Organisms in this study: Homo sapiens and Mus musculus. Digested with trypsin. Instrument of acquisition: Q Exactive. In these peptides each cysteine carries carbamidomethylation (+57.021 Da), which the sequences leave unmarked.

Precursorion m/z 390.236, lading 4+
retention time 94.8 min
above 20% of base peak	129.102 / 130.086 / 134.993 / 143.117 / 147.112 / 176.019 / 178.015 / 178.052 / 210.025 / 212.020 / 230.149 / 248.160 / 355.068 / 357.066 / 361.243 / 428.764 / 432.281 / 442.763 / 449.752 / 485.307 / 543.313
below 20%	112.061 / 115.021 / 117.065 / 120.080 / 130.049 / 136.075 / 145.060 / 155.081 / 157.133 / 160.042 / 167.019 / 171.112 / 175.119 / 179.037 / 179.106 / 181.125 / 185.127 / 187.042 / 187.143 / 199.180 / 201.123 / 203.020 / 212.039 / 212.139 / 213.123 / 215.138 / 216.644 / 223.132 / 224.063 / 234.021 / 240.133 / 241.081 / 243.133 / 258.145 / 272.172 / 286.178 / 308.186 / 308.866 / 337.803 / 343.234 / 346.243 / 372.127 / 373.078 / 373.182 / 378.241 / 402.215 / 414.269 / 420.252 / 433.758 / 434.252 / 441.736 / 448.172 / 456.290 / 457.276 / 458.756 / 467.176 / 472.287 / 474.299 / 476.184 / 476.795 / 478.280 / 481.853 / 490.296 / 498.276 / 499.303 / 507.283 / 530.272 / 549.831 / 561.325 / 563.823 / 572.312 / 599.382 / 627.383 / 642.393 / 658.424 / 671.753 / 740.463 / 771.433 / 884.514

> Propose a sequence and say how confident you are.
1. SGLKKQELLEALTK (99%)

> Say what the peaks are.
a2 (117.065); y1-H2O (129.102); y1-NH3 (130.086); b2 (145.060); y1 (147.112); y3^2 (181.125); y4^2 (216.644); a3 (230.149); b3-H2O (240.133); y2 (248.160); b3 (258.145); ALT internal (286.178); y3-H2O (343.234); y3 (361.243); y4-H2O (414.269); y4 (432.281); b8-H2O^2 (433.758); b8-NH3^2 (434.252); b8^2 (442.763); b9-H2O^2 (490.296); b9^2 (499.303); y5-H2O (543.313); y5 (561.325); b10^2 (563.823); b6 (642.393); b7 (771.433); b8 (884.514)
Probable second peptide in the scan: CKLAGLEEALQKAK, charge 4, m/z 390.47; its peaks: y3 (346.243); b3 (402.215); y4 (474.299); b5 (530.272); y6 (658.424)